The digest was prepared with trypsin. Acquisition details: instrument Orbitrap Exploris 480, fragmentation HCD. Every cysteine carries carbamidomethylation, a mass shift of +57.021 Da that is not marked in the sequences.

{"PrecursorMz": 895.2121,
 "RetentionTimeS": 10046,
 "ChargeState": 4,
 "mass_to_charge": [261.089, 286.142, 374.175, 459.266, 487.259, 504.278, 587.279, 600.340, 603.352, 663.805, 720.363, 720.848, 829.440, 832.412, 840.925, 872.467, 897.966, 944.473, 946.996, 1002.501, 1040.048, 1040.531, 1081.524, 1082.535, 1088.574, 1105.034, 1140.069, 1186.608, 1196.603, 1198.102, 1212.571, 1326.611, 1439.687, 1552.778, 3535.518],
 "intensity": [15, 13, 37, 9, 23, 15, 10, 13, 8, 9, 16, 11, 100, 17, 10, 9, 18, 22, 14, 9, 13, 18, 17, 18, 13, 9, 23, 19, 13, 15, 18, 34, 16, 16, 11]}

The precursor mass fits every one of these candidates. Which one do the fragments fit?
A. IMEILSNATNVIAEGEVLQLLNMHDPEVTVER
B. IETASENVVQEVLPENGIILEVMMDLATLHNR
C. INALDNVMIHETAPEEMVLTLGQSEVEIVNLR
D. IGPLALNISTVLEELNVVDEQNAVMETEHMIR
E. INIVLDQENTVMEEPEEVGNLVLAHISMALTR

The answer is IMEILSNATNVIAEGEVLQLLNMHDPEVTVER, option A.

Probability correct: 99%
Fragment assignments: 261.089 = internal ME | 286.142 = internal GEV | 374.175 = b3+ | 459.266 = a4+ | 487.259 = b4+ | 504.278 = y4+ | 600.340 = b5+ | 603.352 = y5+ | 663.805 = y11++ | 720.363 = y12++ | 829.440 = y7+ | 832.412 = y14-NH3++ | 840.925 = y14++ | 872.467 = b8+ | 944.473 = y8+ | 946.996 = y16++ | 1002.501 = y17-H2O++ | 1040.048 = y18++ | 1081.524 = y9+ | 1082.535 = y9+ M+1 | 1140.069 = y20++ | 1186.608 = b11+ | 1196.603 = y21++ | 1212.571 = y10+ | 1326.611 = y11+ | 1439.687 = y12+ | 1552.778 = y13+